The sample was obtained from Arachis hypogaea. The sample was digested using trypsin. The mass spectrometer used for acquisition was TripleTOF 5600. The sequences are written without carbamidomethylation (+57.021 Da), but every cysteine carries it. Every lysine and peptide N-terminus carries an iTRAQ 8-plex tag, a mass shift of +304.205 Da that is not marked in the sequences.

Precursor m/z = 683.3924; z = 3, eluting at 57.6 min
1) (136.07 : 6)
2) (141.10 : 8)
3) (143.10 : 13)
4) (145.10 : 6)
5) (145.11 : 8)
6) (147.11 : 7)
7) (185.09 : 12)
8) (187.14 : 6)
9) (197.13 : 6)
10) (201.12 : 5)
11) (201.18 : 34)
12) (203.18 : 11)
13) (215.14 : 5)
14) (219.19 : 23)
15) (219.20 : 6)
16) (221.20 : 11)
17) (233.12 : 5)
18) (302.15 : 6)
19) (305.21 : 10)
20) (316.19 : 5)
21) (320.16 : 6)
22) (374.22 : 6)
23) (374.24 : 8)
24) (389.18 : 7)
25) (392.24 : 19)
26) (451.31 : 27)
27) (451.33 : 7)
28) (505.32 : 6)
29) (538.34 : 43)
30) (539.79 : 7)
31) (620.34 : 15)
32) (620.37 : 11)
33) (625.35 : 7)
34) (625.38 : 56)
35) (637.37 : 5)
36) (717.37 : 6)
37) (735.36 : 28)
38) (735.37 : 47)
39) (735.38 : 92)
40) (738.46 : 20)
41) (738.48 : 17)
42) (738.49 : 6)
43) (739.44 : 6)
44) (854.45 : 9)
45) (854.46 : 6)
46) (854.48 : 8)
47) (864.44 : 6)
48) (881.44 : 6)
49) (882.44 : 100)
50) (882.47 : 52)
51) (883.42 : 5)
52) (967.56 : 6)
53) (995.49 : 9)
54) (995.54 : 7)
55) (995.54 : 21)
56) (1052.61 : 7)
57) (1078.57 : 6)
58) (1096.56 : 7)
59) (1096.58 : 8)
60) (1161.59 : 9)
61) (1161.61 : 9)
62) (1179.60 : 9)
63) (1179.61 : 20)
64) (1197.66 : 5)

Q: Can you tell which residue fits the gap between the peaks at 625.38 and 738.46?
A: Spacing 113.08 -> leucine or isoleucine (L/I), residue mass 113.08.

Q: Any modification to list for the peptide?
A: No, there is none to report.

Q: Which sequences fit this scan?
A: SLDDFITTILSSK
ID confidence: almost certain
Not ruled out: none in contention

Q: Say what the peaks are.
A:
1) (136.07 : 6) unassigned
2) (141.10 : 8) unassigned
3) (143.10 : 13) unassigned
4) (145.10 : 6) unassigned
5) (145.11 : 8) unassigned
6) (147.11 : 7) unassigned
7) (185.09 : 12) unassigned
8) (187.14 : 6) unassigned
9) (197.13 : 6) unassigned
10) (201.12 : 5) unassigned
11) (201.18 : 34) unassigned
12) (203.18 : 11) unassigned
13) (215.14 : 5) unassigned
14) (219.19 : 23) unassigned
15) (219.20 : 6) unassigned
16) (221.20 : 11) unassigned
17) (233.12 : 5) unassigned
18) (302.15 : 6) unassigned
19) (305.21 : 10) intact tag
20) (316.19 : 5) int ITT
21) (320.16 : 6) unassigned
22) (374.22 : 6) unassigned
23) (374.24 : 8) unassigned
24) (389.18 : 7) unassigned
25) (392.24 : 19) b_1+
26) (451.31 : 27) y_1+
27) (451.33 : 7) unassigned
28) (505.32 : 6) b_2+
29) (538.34 : 43) y_2+
30) (539.79 : 7) unassigned
31) (620.34 : 15) b_3+
32) (620.37 : 11) unassigned
33) (625.35 : 7) unassigned
34) (625.38 : 56) y_3+
35) (637.37 : 5) unassigned
36) (717.37 : 6) b_4-H2O+
37) (735.36 : 28) unassigned
38) (735.37 : 47) unassigned
39) (735.38 : 92) b_4+
40) (738.46 : 20) y_4+
41) (738.48 : 17) unassigned
42) (738.49 : 6) unassigned
43) (739.44 : 6) unassigned
44) (854.45 : 9) a_5+
45) (854.46 : 6) unassigned
46) (854.48 : 8) unassigned
47) (864.44 : 6) b_5-H2O+
48) (881.44 : 6) unassigned
49) (882.44 : 100) b_5+
50) (882.47 : 52) unassigned
51) (883.42 : 5) unassigned
52) (967.56 : 6) unassigned
53) (995.49 : 9) unassigned
54) (995.54 : 7) b_6+
55) (995.54 : 21) unassigned
56) (1052.61 : 7) unassigned
57) (1078.57 : 6) b_7-H2O+
58) (1096.56 : 7) unassigned
59) (1096.58 : 8) b_7+
60) (1161.59 : 9) unassigned
61) (1161.61 : 9) unassigned
62) (1179.60 : 9) unassigned
63) (1179.61 : 20) b_8-H2O+
64) (1197.66 : 5) unassigned